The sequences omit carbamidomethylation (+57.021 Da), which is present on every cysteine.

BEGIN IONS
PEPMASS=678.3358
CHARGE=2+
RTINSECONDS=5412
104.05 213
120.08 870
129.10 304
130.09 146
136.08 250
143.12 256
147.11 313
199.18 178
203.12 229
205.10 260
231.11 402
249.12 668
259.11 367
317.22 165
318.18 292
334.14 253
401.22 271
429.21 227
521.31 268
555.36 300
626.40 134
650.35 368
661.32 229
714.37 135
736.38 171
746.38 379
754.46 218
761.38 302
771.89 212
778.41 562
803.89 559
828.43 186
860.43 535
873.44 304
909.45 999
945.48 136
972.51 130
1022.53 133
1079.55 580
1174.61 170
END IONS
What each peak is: 104.05 imm M, 120.08 imm F, 129.10 y1-H2O, 130.09 y1-NH3, 147.11 y1, 205.10 int. FG, 249.12 a2, 259.11 b2-H2O, 317.22 y3, 318.18 int. FGL, 334.14 b3, 429.21 b4-H2O, 521.31 y5, 650.35 y6, 761.38 y7-NH3, 778.41 y7, 909.45 y8, 1022.53 y9, 1079.55 y10
Best hit: EFGLMQEGFGLK
Estimated confidence: firm
Modified residues: none
Molecular formula: C62H94N14O18S
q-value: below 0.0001
Order not fixed by the main ion series: E1-F2, G8-F9, G10-L11

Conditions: Pellets and lyophilized supernatants were lysed in SDS/TEAB, reduced with DTT, alkylated with IAA and trypsin-digested on S-Trap columns. 1D nanoLC-MS/MS ran on a 75 cm C18 column with a 140 min gradient on an Orbitrap Exploris 480, top-15 DDA. Enzyme: trypsin. Setup: Orbitrap Exploris 480, HCD.